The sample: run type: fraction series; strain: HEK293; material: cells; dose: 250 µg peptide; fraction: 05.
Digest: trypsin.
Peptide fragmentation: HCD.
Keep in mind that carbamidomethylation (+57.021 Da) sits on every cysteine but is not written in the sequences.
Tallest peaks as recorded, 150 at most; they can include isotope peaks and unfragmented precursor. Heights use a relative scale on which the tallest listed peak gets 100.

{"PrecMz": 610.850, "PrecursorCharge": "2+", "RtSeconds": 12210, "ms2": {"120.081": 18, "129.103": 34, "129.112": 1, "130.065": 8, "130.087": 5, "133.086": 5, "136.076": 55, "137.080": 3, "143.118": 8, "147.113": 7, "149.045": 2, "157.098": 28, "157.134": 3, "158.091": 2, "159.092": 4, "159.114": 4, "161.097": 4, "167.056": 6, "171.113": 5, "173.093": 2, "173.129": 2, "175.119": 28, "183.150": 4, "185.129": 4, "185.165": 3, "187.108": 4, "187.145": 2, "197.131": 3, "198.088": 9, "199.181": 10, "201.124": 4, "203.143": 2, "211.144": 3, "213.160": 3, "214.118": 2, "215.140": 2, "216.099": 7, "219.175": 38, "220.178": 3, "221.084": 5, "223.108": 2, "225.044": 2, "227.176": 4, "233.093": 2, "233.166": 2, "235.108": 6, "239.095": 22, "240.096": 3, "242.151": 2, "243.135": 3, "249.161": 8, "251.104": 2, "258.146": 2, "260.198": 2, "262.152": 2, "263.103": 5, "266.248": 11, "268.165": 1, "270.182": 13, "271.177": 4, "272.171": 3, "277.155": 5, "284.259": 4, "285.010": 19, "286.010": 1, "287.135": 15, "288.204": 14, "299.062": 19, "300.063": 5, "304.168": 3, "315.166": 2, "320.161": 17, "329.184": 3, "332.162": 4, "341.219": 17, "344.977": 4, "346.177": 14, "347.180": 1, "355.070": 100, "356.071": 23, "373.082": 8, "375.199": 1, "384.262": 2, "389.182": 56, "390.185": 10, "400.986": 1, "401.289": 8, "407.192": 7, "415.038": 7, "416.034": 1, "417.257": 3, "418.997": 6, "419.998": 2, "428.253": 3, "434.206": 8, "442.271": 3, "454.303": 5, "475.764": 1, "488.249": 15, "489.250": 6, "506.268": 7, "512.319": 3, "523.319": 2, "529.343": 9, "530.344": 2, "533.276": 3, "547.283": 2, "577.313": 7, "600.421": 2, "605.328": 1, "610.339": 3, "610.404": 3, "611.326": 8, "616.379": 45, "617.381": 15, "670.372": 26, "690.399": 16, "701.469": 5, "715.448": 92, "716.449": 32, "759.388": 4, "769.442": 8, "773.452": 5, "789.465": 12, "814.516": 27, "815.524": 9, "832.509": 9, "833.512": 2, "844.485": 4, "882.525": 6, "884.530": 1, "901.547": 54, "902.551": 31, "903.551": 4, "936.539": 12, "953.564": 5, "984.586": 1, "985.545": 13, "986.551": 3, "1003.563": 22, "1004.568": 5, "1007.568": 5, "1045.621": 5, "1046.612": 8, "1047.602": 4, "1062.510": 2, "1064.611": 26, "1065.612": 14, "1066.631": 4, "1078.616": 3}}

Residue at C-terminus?
Arginine, symbol R.

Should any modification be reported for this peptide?
Yes. On the peptide: carbamylation on the N-terminus.

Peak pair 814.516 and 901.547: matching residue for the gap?
Gap of 87.031 observed, consistent with residue mass 87.032 for serine (S).

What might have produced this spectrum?
[+43.0058]-LYSVVSQLIR (confident, 99%)

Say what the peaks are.
m/z 175.12: y(1)
m/z 288.20: y(2)
m/z 401.29: y(3)
m/z 529.34: y(4)
m/z 616.38: y(5)
m/z 715.45: y(6)
m/z 814.52: y(7)
m/z 901.55: y(8)
m/z 1064.61: y(9)
m/z 157.10: b(1)
m/z 320.16: b(2)
m/z 407.19: b(3)
m/z 605.33: b(5)
m/z 158.09: y(1)-NH3
m/z 271.18: y(2)-NH3
m/z 384.26: y(3)-NH3
m/z 512.32: y(4)-NH3
m/z 884.53: y(8)-NH3
m/z 442.27: y(8)-H2O²⁺
m/z 389.18: b(3)-H2O
m/z 488.25: b(4)-H2O
m/z 129.10: a(1)
m/z 159.11: internal SV-CO
m/z 187.11: internal SV
m/z 198.09: internal SQ-H2O
m/z 199.18: internal LI-CO
m/z 216.10: internal SQ
m/z 223.11: internal YS-CO
m/z 227.18: internal LI
m/z 233.09: internal YS-H2O
m/z 242.15: internal QL
m/z 251.10: internal YS
m/z 315.17: internal VSQ
m/z 329.18: internal SQL
m/z 428.25: internal VSQL
m/z 136.08: imm. Y
m/z 137.08: imm. Y iso1
m/z 390.19: b(3)-H2O iso1
m/z 489.25: b(4)-H2O iso1
m/z 530.34: y(4) iso1
m/z 617.38: y(5) iso1
m/z 716.45: y(6) iso1
m/z 815.52: y(7) iso1
m/z 902.55: y(8) iso1
m/z 903.55: y(8) iso2
m/z 1065.61: y(9) iso1

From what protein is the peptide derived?
Ubiquitin carboxyl-terminal hydrolase 9X (USP9X, Q93008), residues 2228 to 2237; the same sequence is also encoded elsewhere (other genes: 1).

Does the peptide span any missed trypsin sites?
No.

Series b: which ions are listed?
b1, b2, b3 and b5.